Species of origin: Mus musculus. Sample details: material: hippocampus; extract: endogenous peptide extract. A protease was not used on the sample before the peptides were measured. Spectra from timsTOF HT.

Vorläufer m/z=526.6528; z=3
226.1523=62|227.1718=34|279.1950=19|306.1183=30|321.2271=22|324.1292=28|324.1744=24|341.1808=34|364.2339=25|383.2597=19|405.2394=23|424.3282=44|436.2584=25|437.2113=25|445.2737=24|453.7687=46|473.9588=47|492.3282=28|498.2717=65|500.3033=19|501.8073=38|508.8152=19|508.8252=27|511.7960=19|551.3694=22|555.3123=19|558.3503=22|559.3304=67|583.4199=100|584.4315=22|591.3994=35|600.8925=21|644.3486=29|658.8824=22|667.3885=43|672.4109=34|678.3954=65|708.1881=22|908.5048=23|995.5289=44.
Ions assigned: int. HAD (324.1292), int. DPK (341.1808), int. LIH (364.2339), b(7)^2+ (405.2394), y(8)^2+ (453.7687), int. KLIH (492.3282), b(9)^2+ (498.2717), y(9)-NH3^2+ (501.8073), y(10)-NH3^2+ (558.3503), b(5) (559.3304), y(5) (583.4199), b(12)-NH3^2+ (658.8824), b(12)^2+ (667.3885), b(6) (672.4109), b(9) (995.5289)
Proposed peptide: SMVKLIHADPKLLL
Reliability: fairly high, 90%
Mods: none
Elemental formula: C73H128N18O18S
Theoretical neutral mass: 1576.9375 Da
Error: -0.6 ppm
Backbone bonds with an ion: 5 of 13
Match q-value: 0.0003
Protein: Neurofibromin (Nf1, Q04690)